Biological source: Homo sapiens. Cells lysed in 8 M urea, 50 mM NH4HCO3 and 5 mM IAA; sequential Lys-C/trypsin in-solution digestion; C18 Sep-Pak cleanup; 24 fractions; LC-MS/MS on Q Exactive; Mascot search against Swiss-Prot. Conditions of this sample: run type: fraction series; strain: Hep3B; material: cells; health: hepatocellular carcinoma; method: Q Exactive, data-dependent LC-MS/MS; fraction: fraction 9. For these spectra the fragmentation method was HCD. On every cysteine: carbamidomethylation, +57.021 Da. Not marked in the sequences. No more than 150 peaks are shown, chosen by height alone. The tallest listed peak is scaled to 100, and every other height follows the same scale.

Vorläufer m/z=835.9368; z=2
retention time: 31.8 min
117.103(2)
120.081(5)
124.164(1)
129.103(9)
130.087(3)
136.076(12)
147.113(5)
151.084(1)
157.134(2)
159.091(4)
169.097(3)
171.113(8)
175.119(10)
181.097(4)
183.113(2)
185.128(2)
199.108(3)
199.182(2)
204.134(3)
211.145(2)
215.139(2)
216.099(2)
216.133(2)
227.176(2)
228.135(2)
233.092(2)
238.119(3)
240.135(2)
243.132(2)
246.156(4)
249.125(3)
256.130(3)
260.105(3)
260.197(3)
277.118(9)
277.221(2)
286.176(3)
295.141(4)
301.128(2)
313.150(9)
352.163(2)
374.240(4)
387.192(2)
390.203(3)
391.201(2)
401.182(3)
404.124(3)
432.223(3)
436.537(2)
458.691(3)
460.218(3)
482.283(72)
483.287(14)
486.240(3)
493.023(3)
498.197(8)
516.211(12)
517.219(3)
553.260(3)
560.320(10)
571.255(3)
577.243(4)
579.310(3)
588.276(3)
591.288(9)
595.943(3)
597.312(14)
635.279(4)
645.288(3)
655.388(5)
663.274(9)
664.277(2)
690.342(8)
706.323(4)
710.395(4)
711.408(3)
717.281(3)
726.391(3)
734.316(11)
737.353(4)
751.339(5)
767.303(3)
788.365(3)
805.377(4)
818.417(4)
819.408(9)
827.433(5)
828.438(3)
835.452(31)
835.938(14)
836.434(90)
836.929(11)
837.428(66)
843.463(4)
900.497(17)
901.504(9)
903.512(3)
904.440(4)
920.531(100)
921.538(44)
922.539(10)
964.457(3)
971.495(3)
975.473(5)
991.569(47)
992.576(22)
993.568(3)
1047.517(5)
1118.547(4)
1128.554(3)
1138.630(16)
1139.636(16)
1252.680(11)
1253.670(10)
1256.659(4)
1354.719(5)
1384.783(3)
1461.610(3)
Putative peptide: YGPTNFAPIIN(deam)HVAR
Confidence: confident
Formula: C77H115N21O21 | Theoretical neutral mass: 1669.8576 Da | Error: +0.8 ppm | Matched intensity: 51% | Bond coverage: 9 of 14 | Observed mass: 1669.859 Da
Annotation:
ion	m/z
y8	920.531
y4	482.283
y9	991.569
y8 13C	921.538
y9 13C	992.576
y10 13C	1139.636
y10	1138.630
precursor++	835.938
y4 13C	483.287
y5	597.312
b5-NH3	516.211
immonium Y	136.076
y11	1252.680
b7-NH3	734.316
y1	175.119
y8 13C2	922.539
b6-NH3	663.274
PTN internal	313.150
VA internal	171.113
b7	751.339
immonium F	120.081
y6	710.395
PTN-H2O internal	295.141
y2	246.156
PT-H2O internal	181.097
b4-H2O	401.182
PTNF internal	460.218
GPT-H2O internal	238.119
AP internal	169.097
y8-NH3	903.512
PT internal	199.108
b5-NH3 13C	517.219
GPT internal	256.130
N(deam)HV internal	352.163
b6-NH3 13C	664.277
II-CO internal	199.182
II internal	227.176
TN internal	216.099
PI internal	211.145